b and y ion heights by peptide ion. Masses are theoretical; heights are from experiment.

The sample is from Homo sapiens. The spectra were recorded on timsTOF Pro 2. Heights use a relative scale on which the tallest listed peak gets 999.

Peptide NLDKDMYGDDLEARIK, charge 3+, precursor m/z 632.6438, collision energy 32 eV
    260.197;274 (y_2)
    359.165;257 (b_6^2+)
    365.235;230 (y_6^2+)
    422.748;394 (y_7^2+)
    480.261;295 (y_8^2+)
    487.335;644 (y_4)
    508.772;483 (y_9^2+)
    526.721;471 (b_9^2+)
    586.283;510 (b_5)
    590.304;489 (y_10^2+)
    616.378;895 (y_5)
    655.824;265 (y_11^2+)
    705.298;307 (b_12^2+)
    713.338;400 (y_12^2+)
    717.324;379 (b_6)
    729.462;230 (y_6)
    777.385;501 (y_13^2+)
    834.898;999 (y_14^2+)
    844.489;525 (y_7)
    875.409;635 (b_15^2+)
    880.387;265 (b_7)
    891.441;239 (y_15^2+)
    937.408;128 (b_8)
    959.516;268 (y_8)
    1016.537;260 (y_9)
    1052.435;233 (b_9)
    1167.462;295 (b_10)
    1179.600;158 (y_10)
    1310.641;146 (y_11)

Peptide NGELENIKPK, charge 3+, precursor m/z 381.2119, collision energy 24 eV
    244.166;633 (y_2)
    301.114;464 (b_3)
    364.719;732 (y_6^2+)
    372.261;688 (y_3)
    421.261;994 (y_7^2+)
    485.345;508 (y_4)
    514.293;999 (y_9^2+)
    599.388;535 (y_5)
    728.430;399 (y_6)

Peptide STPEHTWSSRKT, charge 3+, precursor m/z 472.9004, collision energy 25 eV
    433.230;469 (y_7^2+)
    501.759;588 (y_8^2+)
    578.326;515 (y_5)
    585.270;461 (b_10^2+)
    614.807;999 (y_10^2+)
    665.331;419 (y_11^2+)
    764.405;269 (y_6)
    865.453;411 (y_7)

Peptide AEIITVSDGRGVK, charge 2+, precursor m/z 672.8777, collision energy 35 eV
    201.087;308 (b_2)
    314.171;521 (b_3)
    427.255;200 (b_4)
    516.325;364 (y_5)
    528.303;524 (b_5)
    627.371;231 (b_6)
    631.352;154 (y_6)
    718.384;999 (y_7)
    817.453;426 (y_8)
    918.500;518 (y_9)
    1031.584;537 (y_10)
    1144.668;293 (y_11)
    1198.643;265 (b_12)

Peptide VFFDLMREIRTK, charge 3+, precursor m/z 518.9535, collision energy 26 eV
    247.144;339 (b_2)
    517.346;114 (y_4)
    523.811;436 (y_8^2+)
    581.324;183 (y_9^2+)
    654.350;389 (b_10^2+)
    654.858;999 (y_10^2+)
    728.392;539 (y_11^2+)

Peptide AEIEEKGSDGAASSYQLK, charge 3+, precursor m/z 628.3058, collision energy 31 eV
    260.197;550 (y_2)
    363.195;564 (y_6^2+)
    388.255;411 (y_3)
    443.214;478 (b_4)
    508.730;526 (b_10^2+)
    544.249;516 (b_11^2+)
    551.319;421 (y_4)
    572.256;401 (b_5)
    579.767;598 (b_12^2+)
    623.283;469 (b_13^2+)
    638.351;980 (y_5)
    656.331;526 (y_13^2+)
    720.852;593 (y_14^2+)
    725.383;631 (y_6)
    757.373;803 (b_7)
    785.373;569 (y_15^2+)
    796.420;875 (y_7)
    841.915;999 (y_16^2+)
    844.405;354 (b_8)
    867.457;459 (y_8)
    924.479;191 (y_9)
    959.432;469 (b_9)
    1016.453;282 (b_10)
    1039.505;172 (y_10)
    1087.490;311 (b_11)
    1126.537;43 (y_11)
    1183.559;401 (y_12)

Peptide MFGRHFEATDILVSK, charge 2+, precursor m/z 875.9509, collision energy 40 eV
    333.213;523 (y_3)
    446.297;999 (y_4)
    492.239;771 (b_4)
    674.408;580 (y_6)
    905.409;419 (b_7)
    975.536;485 (y_9)
    1192.520;828 (b_10)
    1517.757;257 (b_13)

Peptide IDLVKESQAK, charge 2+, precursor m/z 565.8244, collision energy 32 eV
    218.150;759 (y_2)
    229.118;793 (b_2)
    342.202;539 (b_3)
    346.208;726 (y_3)
    433.241;306 (y_4)
    562.283;526 (y_5)
    690.378;826 (y_6)
    698.408;773 (b_6)
    785.440;293 (b_7)
    789.446;999 (y_7)
    902.531;340 (y_8)
    913.499;493 (b_8)
    984.536;713 (b_9)
    1017.557;426 (y_9)

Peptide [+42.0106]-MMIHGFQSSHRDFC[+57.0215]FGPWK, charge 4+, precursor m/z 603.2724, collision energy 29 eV
    305.099;464 (b_2)
    418.183;338 (b_3)
    430.245;273 (y_3)
    487.266;290 (y_4)
    555.242;269 (b_4)
    599.760;696 (b_10^2+)
    612.263;249 (b_5)
    634.335;348 (y_5)
    675.314;358 (y_10^2+)
    718.830;331 (y_11^2+)
    735.324;314 (b_12^2+)
    759.332;225 (b_6)
    762.346;999 (y_12^2+)
    794.365;136 (y_6)
    808.858;188 (b_13^2+)
    826.375;372 (y_13^2+)
    888.874;460 (b_14^2+)
    928.420;614 (y_15^2+)
    990.919;453 (b_16^2+)
    996.950;910 (y_16^2+)
    1053.492;276 (y_17^2+)

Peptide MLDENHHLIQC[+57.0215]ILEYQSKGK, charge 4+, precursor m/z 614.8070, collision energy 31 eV
    332.229;390 (y_3)
    360.159;146 (b_3)
    419.261;999 (y_4)
    439.185;401 (b_7^2+)
    547.320;531 (y_5)
    613.316;708 (y_10^2+)
    616.298;697 (b_10^2+)
    696.313;385 (b_11^2+)
    710.383;479 (y_6)
    733.887;666 (y_12^2+)
    740.303;281 (b_6)
    752.855;130 (b_12^2+)
    809.397;708 (b_13^2+)
    839.426;645 (y_7)
    873.919;297 (b_14^2+)
    952.510;307 (y_8)
    990.446;432 (b_8)
    1065.594;302 (y_9)
    1103.530;47 (b_9)
    1225.625;250 (y_10)
    1231.589;250 (b_10)
    1504.703;265 (b_12)

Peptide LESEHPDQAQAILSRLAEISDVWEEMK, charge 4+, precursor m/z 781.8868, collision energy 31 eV
    361.663;476 (y_5^2+)
    459.209;348 (b_4)
    468.710;416 (y_7^2+)
    504.225;707 (b_9^2+)
    512.226;476 (y_8^2+)
    536.238;256 (y_4)
    568.254;999 (b_10^2+)
    568.768;522 (y_9^2+)
    596.267;132 (b_5)
    603.773;501 (b_11^2+)
    660.315;590 (b_12^2+)
    722.318;181 (y_5)
    821.386;334 (y_6)
    846.917;281 (y_14^2+)
    894.966;487 (b_16^2+)
    903.459;359 (y_15^2+)
    930.484;263 (b_17^2+)
    936.406;135 (b_8)
    936.413;199 (y_7)
    960.001;238 (y_16^2+)
    995.005;238 (b_18^2+)
    995.519;437 (y_17^2+)
    1007.443;124 (b_9)
    1023.445;238 (y_8)
    1051.547;291 (b_19^2+)
    1059.549;71 (y_18^2+)
    1135.501;82 (b_10)
    1136.529;160 (y_9)
    1202.111;299 (b_22^2+)
    1206.539;235 (b_11)

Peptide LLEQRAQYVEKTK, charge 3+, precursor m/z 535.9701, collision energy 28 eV
    248.160;304 (y_2)
    320.692;369 (b_5^2+)
    376.255;194 (y_3)
    505.298;464 (y_4)
    561.817;234 (y_9^2+)
    604.366;284 (y_5)
    625.846;391 (y_10^2+)
    640.378;340 (b_5)
    690.367;999 (y_11^2+)
    711.415;312 (b_6)
    746.910;594 (y_12^2+)
    767.430;253 (y_6)
    839.473;183 (b_7)
    895.488;138 (y_7)
    966.525;253 (y_8)
    1002.537;166 (b_8)
    1230.648;175 (b_10)

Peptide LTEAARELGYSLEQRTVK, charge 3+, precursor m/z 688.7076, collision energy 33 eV
    316.198;321 (y_5^2+)
    386.203;467 (b_7^2+)
    415.219;321 (b_4)
    437.261;461 (y_7^2+)
    480.777;529 (y_8^2+)
    503.330;532 (y_4)
    562.309;342 (y_9^2+)
    590.820;401 (y_10^2+)
    596.304;116 (b_11^2+)
    631.389;443 (y_5)
    642.357;288 (b_6)
    717.367;363 (b_13^2+)
    760.431;238 (y_6)
    789.934;134 (y_13^2+)
    825.452;250 (y_14^2+)
    859.447;250 (b_15^2+)
    860.971;693 (y_15^2+)
    873.515;244 (y_7)
    884.484;413 (b_8)
    909.971;164 (b_16^2+)
    925.492;999 (y_16^2+)
    941.505;274 (b_9)
    959.505;268 (b_17^2+)
    960.547;253 (y_8)
    976.016;642 (y_17^2+)
    1104.568;247 (b_10)
    1123.611;187 (y_9)
    1180.632;125 (y_10)
    1191.600;205 (b_11)
    1293.716;86 (y_11)
    1304.684;235 (b_12)